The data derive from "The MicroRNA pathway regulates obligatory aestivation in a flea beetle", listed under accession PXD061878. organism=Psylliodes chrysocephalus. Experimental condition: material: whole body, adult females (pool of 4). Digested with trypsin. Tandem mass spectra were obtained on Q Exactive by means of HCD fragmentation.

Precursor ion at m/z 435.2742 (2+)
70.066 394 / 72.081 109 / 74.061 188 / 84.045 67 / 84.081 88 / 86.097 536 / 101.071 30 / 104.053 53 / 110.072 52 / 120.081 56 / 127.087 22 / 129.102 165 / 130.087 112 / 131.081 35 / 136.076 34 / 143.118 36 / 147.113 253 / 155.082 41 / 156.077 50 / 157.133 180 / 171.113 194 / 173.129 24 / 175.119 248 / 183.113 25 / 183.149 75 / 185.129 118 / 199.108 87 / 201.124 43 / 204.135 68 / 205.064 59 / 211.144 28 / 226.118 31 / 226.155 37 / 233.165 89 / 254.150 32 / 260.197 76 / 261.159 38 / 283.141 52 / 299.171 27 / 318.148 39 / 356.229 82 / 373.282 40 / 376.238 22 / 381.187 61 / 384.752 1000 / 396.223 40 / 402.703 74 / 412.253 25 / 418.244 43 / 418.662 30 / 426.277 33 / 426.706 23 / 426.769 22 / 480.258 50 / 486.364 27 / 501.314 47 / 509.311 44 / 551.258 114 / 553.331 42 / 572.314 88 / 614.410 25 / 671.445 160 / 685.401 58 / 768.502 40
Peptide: TPGQILLK
How sure: 0.90
Monoisotopic mass: 868.5382 Da
Precursor error: -5.0 ppm
Share of listed intensity explained: 61%
Measured neutral mass: 868.534 Da
Residues whose order the peaks leave open: G3-Q4
Peak assignments: {"imm(P)": 70.066, "a1": 74.061, "imm(Q-NH3)": 84.045, "imm(K-NH3)": 84.081, "imm(L/I)": 86.097, "imm(Q)": 101.071, "internal PG-CO": 127.087, "y1-H2O": 129.102, "y1-NH3": 130.087, "y1": 147.113, "internal PG": 155.082, "a2": 171.113, "b2": 199.108, "y2": 260.197, "internal PGQ": 283.141, "internal GQI": 299.171, "y3": 373.282, "y7-NH3++": 376.238, "y7++": 384.752, "internal PGQI": 396.223, "internal GQIL": 412.253, "y4": 486.364, "internal PGQIL": 509.311, "y6": 671.445, "y7": 768.502}